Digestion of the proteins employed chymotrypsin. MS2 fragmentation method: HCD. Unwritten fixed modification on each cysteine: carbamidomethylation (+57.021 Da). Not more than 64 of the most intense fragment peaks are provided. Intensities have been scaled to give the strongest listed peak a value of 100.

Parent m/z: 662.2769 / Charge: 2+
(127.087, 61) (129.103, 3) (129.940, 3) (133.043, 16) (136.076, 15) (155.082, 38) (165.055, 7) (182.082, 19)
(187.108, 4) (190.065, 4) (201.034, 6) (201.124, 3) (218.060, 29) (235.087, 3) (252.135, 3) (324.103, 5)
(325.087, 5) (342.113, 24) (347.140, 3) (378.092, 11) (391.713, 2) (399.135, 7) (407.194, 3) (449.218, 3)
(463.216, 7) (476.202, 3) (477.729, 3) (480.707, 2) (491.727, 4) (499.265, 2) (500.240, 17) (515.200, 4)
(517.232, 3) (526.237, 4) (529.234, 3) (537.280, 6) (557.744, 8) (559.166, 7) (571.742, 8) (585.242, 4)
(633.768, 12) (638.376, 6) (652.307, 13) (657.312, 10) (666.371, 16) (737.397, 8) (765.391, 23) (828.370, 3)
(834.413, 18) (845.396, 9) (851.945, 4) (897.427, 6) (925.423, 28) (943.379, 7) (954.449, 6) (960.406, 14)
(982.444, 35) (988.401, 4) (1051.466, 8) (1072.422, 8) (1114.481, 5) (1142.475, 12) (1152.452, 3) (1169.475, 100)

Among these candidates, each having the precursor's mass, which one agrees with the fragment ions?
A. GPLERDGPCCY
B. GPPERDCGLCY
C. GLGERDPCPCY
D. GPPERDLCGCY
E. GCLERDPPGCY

The peptide is GPPERDLCGCY (D).

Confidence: 0.99
Ions assigned:
127.087: a2
133.043: imm. C(cam)
136.076: imm. Y
155.082: b2
182.082: y1
190.065: int. CG-CO
218.060: int. CG
252.135: b3
324.103: y2-H2O
342.113: y2
378.092: int. CGC
399.135: y3
463.216: b8++
491.727: b9++
537.280: b5
559.166: y4
571.742: b10++
585.242: y9++
633.768: y10++
652.307: b6
737.397: a7
765.391: b7
897.427: a8
925.423: b8
943.379: y7
954.449: a9
982.444: b9
1072.422: y8
1114.481: a10
1142.475: b10
1152.452: y9-NH3
1169.475: y9